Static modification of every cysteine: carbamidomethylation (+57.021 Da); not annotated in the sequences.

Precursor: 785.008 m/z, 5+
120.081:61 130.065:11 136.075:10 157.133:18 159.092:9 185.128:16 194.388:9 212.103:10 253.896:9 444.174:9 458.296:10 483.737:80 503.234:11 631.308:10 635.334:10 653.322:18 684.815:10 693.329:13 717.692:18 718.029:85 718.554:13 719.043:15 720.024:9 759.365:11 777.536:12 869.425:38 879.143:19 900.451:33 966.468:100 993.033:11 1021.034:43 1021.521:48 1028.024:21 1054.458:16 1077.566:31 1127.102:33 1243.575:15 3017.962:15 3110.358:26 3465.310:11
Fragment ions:
imm(F)	120.081
imm(Y)	136.075
a(2)	157.133
b(2)	185.128
internal PEFTGV	631.308
y(5)	635.334
y(14)^2+	900.451
y(17)^2+	1021.034
y(18)^2+	1077.566
y(19)^2+	1127.102
Possible sequences: {"ALPEFTGVQTQDPNAVVIGLAPEHFHYQLLNQAFR": "60%", "anything else": "40%"}

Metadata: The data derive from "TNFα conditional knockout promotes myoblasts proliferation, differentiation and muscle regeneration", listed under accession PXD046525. This sample is of Mus musculus origin. Sample details: material: primary myoblasts; genotype: floxed control (Tnf flox); time: 2 days differentiation; extract: cytoplasmic protein fraction. Digestion was done with trypsin. These are HCD spectra acquired on Orbitrap Exploris 480.